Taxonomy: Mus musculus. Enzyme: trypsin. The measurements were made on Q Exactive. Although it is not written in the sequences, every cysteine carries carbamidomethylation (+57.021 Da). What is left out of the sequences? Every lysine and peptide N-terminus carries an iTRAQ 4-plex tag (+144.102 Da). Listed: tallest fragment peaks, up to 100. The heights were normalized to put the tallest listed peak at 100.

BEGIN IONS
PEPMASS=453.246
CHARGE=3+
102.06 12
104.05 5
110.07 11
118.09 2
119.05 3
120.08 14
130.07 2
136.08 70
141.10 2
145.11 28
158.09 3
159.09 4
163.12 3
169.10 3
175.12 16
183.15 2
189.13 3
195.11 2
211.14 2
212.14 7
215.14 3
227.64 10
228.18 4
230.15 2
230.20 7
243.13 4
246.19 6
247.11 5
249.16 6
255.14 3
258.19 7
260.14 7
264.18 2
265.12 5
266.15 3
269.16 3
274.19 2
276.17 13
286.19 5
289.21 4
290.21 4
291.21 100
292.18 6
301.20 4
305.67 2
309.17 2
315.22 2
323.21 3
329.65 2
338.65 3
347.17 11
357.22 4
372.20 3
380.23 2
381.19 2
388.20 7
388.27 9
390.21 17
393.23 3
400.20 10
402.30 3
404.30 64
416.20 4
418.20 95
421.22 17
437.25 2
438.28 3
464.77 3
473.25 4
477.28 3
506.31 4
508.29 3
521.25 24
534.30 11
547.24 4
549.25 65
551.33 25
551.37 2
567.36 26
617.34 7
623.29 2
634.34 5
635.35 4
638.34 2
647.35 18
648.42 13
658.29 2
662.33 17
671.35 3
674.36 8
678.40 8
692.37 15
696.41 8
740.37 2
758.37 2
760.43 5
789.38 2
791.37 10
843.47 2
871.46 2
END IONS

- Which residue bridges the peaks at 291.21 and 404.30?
  Peak-to-peak difference 113.09; matches leucine or isoleucine (L/I), residue mass 113.08.

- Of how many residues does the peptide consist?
  Residues: 9.

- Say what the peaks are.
  y1: 291.21
b3: 418.20
Imm-Y: 136.08
b4: 549.25
y2: 404.30
intact tag: 145.11
y3: 567.36
a4: 521.25
a3: 390.21
b5: 662.33
Imm-E: 102.06
b2: 347.17
b3-H2O: 400.20
b6: 791.37
y4-H2O: 678.40
y4: 696.41
b1: 260.14
Imm-M: 104.05
a5: 634.34
internal-LE: 243.13
internal-LE-CO: 215.14
y1-NH3: 274.19

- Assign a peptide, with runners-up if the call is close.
  * DSAMLEYLK | near certain, 99%